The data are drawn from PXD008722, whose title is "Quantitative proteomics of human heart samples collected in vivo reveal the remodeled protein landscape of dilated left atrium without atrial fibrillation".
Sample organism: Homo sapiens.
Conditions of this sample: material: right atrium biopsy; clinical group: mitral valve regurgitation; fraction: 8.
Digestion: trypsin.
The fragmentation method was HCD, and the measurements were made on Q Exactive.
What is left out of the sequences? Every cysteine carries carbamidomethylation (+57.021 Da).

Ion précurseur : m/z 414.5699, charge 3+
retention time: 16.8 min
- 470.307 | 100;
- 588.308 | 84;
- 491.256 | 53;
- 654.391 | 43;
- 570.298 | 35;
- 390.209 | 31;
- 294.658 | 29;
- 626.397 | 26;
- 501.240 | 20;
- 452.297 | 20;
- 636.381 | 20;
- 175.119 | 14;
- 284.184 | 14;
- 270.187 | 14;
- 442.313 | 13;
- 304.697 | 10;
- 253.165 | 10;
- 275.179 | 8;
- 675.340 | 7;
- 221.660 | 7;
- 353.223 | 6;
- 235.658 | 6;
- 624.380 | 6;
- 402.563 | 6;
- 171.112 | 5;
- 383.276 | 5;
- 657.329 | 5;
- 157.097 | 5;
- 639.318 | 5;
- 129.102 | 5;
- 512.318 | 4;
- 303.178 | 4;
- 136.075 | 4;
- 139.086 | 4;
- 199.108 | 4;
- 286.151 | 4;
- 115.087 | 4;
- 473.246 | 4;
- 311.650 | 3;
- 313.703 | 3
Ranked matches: {"LRLSPSPTSQR": "99%"}
Modified residues: none
Error: -0.7 ppm
Intensity explained: 84%
Bonds covered: 8 of 10
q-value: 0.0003
Precursor neutral mass: 1240.688 Da
Labelled peaks:
PT-CO internal	171.112
y1+	175.119
PT internal	199.108
b4++	235.658
b2-NH3+	253.165
b5-H2O++	275.179
b5++	284.184
y2-NH3+	286.151
y5++	294.658
y2+	303.178
b3+	383.276
y3+	390.209
a4+	442.313
b4-H2O+	452.297
b4+	470.307
y4-H2O+	473.246
y4+	491.256
y5-H2O+	570.298
y5+	588.308
a6+	626.397
b6-H2O+	636.381
b6+	654.391
y6-H2O+	657.329
y6+	675.340